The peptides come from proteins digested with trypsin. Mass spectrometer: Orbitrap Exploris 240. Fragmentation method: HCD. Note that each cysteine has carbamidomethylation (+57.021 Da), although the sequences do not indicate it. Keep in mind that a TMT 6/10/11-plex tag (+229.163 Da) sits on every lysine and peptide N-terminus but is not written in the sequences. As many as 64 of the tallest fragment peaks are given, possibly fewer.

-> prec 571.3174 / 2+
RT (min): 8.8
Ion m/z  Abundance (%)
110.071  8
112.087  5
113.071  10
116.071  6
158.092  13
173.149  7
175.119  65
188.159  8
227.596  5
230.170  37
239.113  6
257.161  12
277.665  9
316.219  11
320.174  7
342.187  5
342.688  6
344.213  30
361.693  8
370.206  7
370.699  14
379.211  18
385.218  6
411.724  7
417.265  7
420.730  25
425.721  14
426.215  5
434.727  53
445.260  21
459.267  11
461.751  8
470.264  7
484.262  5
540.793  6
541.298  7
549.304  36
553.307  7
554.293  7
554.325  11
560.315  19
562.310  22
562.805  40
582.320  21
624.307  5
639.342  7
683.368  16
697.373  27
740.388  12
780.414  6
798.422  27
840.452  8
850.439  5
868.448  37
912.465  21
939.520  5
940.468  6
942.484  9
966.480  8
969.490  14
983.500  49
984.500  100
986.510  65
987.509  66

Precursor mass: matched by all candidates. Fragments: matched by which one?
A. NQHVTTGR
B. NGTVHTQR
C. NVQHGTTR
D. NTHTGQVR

Answer: D (NTHTGQVR).

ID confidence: firm, 99%
Ions assigned:
m/z 110.071: H immonium
m/z 112.087: R-NH3 immonium
m/z 158.092: y1-NH3
m/z 175.119: y1
m/z 230.170: tag ion
m/z 239.113: internal-TH
m/z 257.161: y2-NH3
m/z 316.219: a1
m/z 342.187: b4 2+
m/z 344.213: b1
m/z 361.693: b5-H2O 2+
m/z 370.699: b5 2+
m/z 385.218: y3-NH3
m/z 417.265: a2
m/z 425.721: b6-H2O 2+
m/z 426.215: b6-NH3 2+
m/z 434.727: b6 2+
m/z 445.260: b2
m/z 459.267: y4
m/z 484.262: b7 2+
m/z 554.325: a3
m/z 560.315: y5
m/z 562.310: prec-H2O 2+
m/z 562.805: prec-NH3 2+
m/z 582.320: b3
m/z 683.368: b4
m/z 697.373: y6
m/z 740.388: b5
m/z 780.414: y7-H2O
m/z 798.422: y7
m/z 840.452: a6
m/z 850.439: b6-H2O
m/z 868.448: b6